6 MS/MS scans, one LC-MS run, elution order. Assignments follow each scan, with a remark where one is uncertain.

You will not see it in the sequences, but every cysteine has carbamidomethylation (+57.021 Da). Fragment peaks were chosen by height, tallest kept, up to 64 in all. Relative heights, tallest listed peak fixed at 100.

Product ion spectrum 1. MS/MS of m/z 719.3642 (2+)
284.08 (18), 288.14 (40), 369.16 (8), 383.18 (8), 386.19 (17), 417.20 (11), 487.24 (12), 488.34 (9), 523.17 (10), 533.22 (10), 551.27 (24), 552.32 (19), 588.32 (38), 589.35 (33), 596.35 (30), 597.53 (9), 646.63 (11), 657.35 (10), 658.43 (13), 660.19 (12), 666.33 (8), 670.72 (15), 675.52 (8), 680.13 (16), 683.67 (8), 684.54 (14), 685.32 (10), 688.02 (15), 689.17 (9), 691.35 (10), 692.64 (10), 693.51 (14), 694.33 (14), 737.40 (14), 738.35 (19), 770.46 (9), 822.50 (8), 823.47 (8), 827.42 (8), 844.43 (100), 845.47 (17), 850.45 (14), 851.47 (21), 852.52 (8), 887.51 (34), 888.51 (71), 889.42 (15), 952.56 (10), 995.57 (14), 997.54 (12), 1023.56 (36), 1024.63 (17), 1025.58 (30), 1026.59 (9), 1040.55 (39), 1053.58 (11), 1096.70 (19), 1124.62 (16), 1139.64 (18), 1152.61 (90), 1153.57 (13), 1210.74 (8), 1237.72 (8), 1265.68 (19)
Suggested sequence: K[Formyl]ADAHWITTPNR
Estimated probability: 0.85
Lower-ranked matches: something else (0.15)
Molecular formula: C63H96N20O19 | Monoisotopic mass: 1436.7161 Da | Precursor mass error: -1.5 ppm | Matched intensity: 16% | Neutral mass: 1436.714 Da | Residues whose order the peaks leave open: K1-A2, D3-H5, P10-R12
Annotated peaks:
369.16,y3-NH3
386.19,y3
487.24,y4
533.22,b5-H2O
551.27,b5
588.32,y5
737.40,b6
822.50,a7
850.45,b7
887.51,y7
1210.74,y10

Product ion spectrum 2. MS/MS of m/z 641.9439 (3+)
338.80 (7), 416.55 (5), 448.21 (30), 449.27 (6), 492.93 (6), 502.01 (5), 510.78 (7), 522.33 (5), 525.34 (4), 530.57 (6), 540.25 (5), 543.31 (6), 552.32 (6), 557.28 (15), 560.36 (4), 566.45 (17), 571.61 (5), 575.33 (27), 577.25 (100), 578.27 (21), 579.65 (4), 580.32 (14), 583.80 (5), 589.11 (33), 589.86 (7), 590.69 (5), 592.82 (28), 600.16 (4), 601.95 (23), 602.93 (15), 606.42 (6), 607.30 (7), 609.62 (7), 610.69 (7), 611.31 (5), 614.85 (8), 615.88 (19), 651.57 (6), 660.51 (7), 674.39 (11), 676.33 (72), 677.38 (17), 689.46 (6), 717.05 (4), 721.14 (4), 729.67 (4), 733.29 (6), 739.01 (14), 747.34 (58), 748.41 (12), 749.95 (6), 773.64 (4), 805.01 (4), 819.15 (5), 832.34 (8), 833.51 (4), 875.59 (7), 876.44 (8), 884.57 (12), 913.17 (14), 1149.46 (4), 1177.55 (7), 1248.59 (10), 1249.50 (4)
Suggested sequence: VGCDREDS[Formyl]TEAVECLR
Estimated probability: 0.55
Lower-ranked matches: VGCDREDST[Formyl]EAVECLR (0.35); something else (0.10)
The fragments leave the site open.
Neutral mass: 1922.810 Da
Annotated peaks (top candidate):
338.80,y5^2+
448.21,y3
449.27,y3 M+1
577.25,y4
578.27,y4 M+1
580.32,b10-H2O^2+
589.11,b10^2+
615.88,b11-H2O^2+
674.39,b12^2+
676.33,y5
677.38,y5 M+1
739.01,b13^2+
747.34,y6
748.41,y6 M+1
832.34,b7
833.51,b7 M+1
876.44,y7
884.57,y14^2+
913.17,y15^2+
1177.55,b10
1248.59,b11
1249.50,b11 M+1

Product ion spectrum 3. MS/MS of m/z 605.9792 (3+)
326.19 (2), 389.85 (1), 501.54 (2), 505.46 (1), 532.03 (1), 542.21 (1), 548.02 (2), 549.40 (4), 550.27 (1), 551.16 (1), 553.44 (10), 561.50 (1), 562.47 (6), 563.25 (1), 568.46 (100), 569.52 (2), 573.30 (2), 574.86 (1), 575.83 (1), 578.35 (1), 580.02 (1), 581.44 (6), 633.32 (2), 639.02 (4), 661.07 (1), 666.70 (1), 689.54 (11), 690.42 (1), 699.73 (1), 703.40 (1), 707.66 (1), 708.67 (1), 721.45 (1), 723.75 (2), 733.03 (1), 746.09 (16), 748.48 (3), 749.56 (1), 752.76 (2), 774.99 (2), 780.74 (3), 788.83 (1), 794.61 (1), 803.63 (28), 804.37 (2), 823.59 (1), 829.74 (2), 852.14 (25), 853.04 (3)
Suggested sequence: unassigned
Neutral mass: 1814.916 Da

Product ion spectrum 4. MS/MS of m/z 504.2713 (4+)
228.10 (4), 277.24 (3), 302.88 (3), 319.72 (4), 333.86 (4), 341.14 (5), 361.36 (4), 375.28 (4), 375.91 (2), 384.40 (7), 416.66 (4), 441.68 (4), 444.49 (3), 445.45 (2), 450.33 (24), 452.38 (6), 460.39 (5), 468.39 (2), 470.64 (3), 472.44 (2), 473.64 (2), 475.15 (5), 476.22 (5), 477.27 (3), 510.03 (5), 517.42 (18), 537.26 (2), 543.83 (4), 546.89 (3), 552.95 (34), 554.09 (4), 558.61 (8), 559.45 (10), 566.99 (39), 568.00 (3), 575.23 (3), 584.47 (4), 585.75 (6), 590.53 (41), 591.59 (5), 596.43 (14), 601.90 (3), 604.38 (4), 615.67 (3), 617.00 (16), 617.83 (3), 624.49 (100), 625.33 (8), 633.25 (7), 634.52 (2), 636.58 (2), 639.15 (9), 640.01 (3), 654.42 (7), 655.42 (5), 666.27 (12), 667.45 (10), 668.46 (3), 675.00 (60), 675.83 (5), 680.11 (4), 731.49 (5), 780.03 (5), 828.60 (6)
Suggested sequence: VKIPDLTDVNSIDKWS[Formyl]R
Estimated probability: 0.85
Lower-ranked matches: something else (0.15)
Molecular formula: C89H144N24O29 | Monoisotopic mass: 2013.0531 Da | Precursor mass error: +1.5 ppm | Matched intensity: 50% | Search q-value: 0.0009 | Neutral mass: 2013.056 Da | Residues whose order the peaks leave open: V1-K2, P4-L6, N10-K14, W15-R17
Annotated peaks:
228.10,b2
341.14,b3
450.33,y11^3+
476.22,y3
517.42,y8^2+
558.61,y14^3+
566.99,y9^2+
596.43,y15^3+
624.49,y10^2+
639.15,y16^3+ or b12-H2O^2+
666.27,b6
675.00,y11^2+

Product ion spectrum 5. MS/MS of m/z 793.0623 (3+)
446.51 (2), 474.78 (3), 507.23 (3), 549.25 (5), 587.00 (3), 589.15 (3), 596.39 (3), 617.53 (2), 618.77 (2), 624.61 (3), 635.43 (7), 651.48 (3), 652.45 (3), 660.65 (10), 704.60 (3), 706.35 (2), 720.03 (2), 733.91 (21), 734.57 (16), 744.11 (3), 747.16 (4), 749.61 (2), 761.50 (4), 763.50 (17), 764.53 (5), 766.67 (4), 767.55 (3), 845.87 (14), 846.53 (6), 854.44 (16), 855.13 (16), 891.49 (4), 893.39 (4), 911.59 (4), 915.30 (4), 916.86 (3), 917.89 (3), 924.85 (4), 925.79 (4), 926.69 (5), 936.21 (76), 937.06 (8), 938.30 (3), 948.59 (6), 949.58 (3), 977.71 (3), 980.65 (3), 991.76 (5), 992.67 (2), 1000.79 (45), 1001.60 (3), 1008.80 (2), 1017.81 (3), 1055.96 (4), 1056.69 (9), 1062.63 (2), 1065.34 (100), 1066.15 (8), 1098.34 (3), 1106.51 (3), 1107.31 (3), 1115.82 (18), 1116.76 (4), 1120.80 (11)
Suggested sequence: FTEEYQLFEELGKGAFS[Formyl]VVR
Estimated probability: 0.85
Lower-ranked matches: something else (0.15)
Molecular formula: C110H161N25O34 | Monoisotopic mass: 2376.1638 Da | Precursor mass error: +0.5 ppm | Matched intensity: 63% | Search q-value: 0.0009 | Neutral mass: 2376.165 Da | Residues whose order the peaks leave open: Q6-L7, E9-L11, G14-A15, F16-R20
Annotated peaks:
507.23,b4
635.43,y5
660.65,y12^2+
733.91,y13^2+
763.50,y7
764.53,y7 M+1
845.87,y15-H2O^2+ or y15-NH3^2+
854.44,y15^2+
891.49,y8
911.59,b7
936.21,y16^2+
948.59,y9
949.58,y9 M+1
1000.79,y17^2+
1065.34,y18^2+
1115.82,y19^2+

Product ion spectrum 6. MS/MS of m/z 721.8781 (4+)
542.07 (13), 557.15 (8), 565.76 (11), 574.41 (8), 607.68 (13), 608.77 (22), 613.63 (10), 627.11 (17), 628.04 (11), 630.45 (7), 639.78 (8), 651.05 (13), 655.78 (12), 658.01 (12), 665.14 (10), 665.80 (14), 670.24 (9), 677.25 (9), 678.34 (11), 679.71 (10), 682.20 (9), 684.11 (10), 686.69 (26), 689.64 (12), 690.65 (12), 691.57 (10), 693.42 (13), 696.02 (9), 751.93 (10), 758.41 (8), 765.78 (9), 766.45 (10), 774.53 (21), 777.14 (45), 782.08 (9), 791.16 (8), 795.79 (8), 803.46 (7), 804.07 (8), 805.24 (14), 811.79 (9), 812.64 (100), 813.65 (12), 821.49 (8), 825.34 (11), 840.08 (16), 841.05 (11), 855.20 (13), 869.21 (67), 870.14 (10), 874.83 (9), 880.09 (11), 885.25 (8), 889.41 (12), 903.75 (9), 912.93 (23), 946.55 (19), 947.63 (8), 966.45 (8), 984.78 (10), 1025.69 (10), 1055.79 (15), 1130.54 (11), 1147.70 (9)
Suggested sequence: KQEIIKVTEQLIEAISNGDFESYTK via the M+1 peak
Estimated probability: 0.55
Lower-ranked matches: KQEIIKVTEQLIEAISN[Deamidated]GDFESYTK (0.25); something else (0.20)
Neutral mass: 2883.483 Da (M+1 peak)
Annotated peaks (top candidate):
574.41,y10^2+
758.41,y20^3+
774.53,y6
777.14,b13^2+
803.46,b14-H2O^2+
812.64,b14^2+
821.49,b7-H2O
869.21,b15^2+
889.41,y7
946.55,y8
947.63,y8 M+1
1055.79,b19^2+
1147.70,y10

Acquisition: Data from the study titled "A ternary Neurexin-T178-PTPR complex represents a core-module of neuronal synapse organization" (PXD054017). The study covers Mus musculus and Rattus norvegicus. Recorded for this sample: material: brain membrane fraction; treatment: affinity purification with anti-GBRA1; method: Orbitrap Elite, CID top10. The digesting enzyme was trypsin. Fragments were measured at unit resolution, so match them within 0.5 m/z.